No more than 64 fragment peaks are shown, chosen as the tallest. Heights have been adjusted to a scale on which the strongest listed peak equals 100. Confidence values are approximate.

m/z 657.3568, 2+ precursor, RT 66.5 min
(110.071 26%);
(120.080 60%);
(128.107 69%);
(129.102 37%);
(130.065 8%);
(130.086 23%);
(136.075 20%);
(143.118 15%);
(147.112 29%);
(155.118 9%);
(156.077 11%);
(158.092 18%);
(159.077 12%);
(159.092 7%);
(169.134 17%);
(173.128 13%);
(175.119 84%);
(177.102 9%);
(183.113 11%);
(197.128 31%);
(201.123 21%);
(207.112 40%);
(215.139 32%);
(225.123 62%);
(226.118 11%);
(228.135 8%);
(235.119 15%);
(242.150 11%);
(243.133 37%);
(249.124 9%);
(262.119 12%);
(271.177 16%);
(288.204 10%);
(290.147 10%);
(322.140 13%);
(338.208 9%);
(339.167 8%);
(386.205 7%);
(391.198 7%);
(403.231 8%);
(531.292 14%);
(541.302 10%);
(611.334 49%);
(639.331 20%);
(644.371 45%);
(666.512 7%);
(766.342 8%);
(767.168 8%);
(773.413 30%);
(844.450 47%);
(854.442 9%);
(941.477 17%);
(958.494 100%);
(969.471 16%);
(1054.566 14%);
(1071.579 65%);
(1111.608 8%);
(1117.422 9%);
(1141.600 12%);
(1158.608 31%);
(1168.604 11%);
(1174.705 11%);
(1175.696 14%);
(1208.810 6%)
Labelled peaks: 175.119 is y1 +R | 290.147 is y2 +D | 403.231 is y3 +L | 531.292 is y4 +Q | 644.371 is y5 +L | 773.413 is y6 +E | 844.450 is y7 +A | 958.494 is y8 +N | 1071.579 is y9 +L | 1158.608 is y10 +S | 243.133 is b2 +(ac)-LS | 541.302 is b5 +LNA | 158.092 is y1-NH3 | 386.205 is y3-NH3 | 225.123 is b2-H2O | 338.208 is b3-H2O | 128.107 is a1 | 215.139 is a2 | 173.128 is internal SL-CO | 183.113 is internal SL-H2O | 201.123 is internal SL | 228.135 is internal LN | 242.150 is internal LQ
First choice: (ac)-LSLNAELQLDR, 99%
Chemical formula: C56H96N16O20 | Monoisotopic mass: 1312.6987 Da | Bonds covered: 10 of 10 | Source protein: Integrin alpha-IIb (ITGA2B, P08514) | Organism: Homo sapiens | Neutral mass: 1312.699 Da

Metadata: Sample species: Homo sapiens. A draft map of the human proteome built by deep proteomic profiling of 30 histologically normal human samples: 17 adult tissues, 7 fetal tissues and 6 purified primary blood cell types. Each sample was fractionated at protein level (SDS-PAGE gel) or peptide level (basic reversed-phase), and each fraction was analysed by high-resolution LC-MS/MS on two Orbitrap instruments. Recorded for this sample: clinical group: histologically normal; time: adult; material: platelets; extract: SDS-PAGE gel protein fractionation; method: gel fractionation, LTQ Orbitrap Elite; fraction: 10. Digestion of the proteins employed trypsin. Fragmentation | HCD.